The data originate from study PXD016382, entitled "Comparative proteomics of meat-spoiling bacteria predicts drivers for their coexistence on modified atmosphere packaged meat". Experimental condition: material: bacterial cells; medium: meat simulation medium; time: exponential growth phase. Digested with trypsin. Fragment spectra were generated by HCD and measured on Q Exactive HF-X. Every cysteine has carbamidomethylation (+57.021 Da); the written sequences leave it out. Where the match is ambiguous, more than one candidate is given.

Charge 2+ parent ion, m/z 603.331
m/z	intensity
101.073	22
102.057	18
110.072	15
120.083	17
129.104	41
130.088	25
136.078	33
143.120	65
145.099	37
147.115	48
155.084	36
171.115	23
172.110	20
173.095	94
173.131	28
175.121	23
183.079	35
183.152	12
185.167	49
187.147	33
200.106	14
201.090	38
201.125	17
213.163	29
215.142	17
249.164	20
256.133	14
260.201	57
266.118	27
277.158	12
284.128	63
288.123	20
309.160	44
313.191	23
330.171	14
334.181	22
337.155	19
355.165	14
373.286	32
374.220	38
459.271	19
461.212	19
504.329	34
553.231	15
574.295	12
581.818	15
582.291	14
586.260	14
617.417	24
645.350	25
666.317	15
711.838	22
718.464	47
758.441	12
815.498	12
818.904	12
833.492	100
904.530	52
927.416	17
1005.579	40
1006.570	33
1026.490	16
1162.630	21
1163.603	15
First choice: EATADTLMILK, 90%
Chemical formula: C52H92N12O18S; Calculated monoisotopic mass: 1204.6373 Da; Bonds covered: 9 of 10; Source protein: TatD family deoxyribonuclease (CNY62_06120, A0A1D2KFH0); Residues: 131-141; Neutral mass: 1204.647 Da
Fragment assignments:
- a1, 102.057
- y1-H2O, 129.104
- y1-NH3, 130.088
- y1, 147.115
- a2, 173.095
- b2-H2O, 183.079
- b2, 201.090
- y2, 260.201
- b3-H2O, 284.128
- int(TAD), 288.123
- int(DTL), 330.171
- b4-H2O, 355.165
- y3, 373.286
- int(TLMI), 459.271
- int(DTLM), 461.212
- y4, 504.329
- y5, 617.417
- y6, 718.464
- y7, 833.492
- y8, 904.530
- y9, 1005.579